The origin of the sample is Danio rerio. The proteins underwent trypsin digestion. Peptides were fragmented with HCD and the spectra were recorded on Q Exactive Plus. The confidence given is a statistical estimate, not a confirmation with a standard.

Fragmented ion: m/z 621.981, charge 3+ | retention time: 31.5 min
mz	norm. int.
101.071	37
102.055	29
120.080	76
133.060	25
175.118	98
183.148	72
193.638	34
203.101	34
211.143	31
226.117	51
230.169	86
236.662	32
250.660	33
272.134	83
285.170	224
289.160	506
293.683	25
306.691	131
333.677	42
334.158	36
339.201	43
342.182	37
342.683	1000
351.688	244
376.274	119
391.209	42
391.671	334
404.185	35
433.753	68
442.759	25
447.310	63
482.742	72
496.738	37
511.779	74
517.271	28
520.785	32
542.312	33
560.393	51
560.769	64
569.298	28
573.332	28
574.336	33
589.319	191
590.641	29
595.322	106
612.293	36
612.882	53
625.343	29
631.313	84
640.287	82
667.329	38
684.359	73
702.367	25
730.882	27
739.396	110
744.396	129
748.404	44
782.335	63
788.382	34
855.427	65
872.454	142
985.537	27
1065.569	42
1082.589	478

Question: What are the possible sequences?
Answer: (tmt)-RNS(ph)DPIQLNLDNR
Confidence: 0.99

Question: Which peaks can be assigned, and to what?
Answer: y1 = 175.118; y2 = 289.160; y3 = 404.185; y4 = 517.271; y5 = 631.313; y6 = 744.396; y7 = 872.454; y8 = 985.537; y9 = 1082.589; b1++ = 193.638; b2++ = 250.660; b3++ = 334.158; b4 = 782.335; b4++ = 391.671; b6++ = 496.738; b7++ = 560.769; b11++ = 788.382; y2-NH3 = 272.134; y7-NH3 = 855.427; y9-NH3 = 1065.569; b3-H3PO4++ = 285.170; b4-H3PO4 = 684.359; b4-H3PO4++ = 342.683; b5-H3PO4++ = 391.209; b7-H3PO4++ = 511.779; b9-H3PO4++ = 625.343; b11-H3PO4++ = 739.396; p-H3PO4+++ = 589.319; PI-CO internal = 183.148; PI internal = 211.143; PIQ internal = 339.201; imm(Q) = 101.071; whole tag = 230.169